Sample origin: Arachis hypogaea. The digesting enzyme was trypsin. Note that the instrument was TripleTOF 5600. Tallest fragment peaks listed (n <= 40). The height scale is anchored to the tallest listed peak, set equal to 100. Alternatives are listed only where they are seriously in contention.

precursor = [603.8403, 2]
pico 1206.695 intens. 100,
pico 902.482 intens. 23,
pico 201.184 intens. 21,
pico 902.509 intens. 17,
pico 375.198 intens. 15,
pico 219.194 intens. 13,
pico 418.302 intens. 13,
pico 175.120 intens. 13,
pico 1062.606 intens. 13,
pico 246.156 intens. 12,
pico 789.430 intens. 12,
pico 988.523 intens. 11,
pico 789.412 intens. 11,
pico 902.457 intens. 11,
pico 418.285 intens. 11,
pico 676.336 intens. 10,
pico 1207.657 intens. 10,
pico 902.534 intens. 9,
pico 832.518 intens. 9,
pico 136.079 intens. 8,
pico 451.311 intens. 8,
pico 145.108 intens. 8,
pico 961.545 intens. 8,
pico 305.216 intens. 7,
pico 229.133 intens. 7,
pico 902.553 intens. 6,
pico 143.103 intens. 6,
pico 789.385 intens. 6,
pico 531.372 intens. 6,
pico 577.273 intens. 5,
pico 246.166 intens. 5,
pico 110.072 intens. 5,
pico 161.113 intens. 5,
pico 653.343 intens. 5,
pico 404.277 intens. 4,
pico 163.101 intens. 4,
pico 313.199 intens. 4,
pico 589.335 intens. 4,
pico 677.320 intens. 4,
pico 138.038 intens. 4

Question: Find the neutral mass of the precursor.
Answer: A neutral mass of 1205.666 Da follows from (m/z − 1.00728) × 2.

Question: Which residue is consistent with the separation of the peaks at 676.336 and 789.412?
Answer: The interval measures 113.076 and matches leucine or isoleucine (L/I), residue mass 113.084.

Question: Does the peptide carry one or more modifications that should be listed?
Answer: Yes, modified as follows: an iTRAQ 8-plex tag on the N-terminus.

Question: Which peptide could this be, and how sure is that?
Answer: [iTRAQ8plex]-LIVSDEAR, 98%

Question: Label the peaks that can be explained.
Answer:
- 175.120: y1
- 246.156: y2
- 375.198: y3
- 676.336: y6
- 789.412: y7
- 418.302: b1
- 531.372: b2
- 832.518: b5
- 961.545: b6
- 229.133: y2-NH3
- 1206.695: precursor
- 305.216: tag ion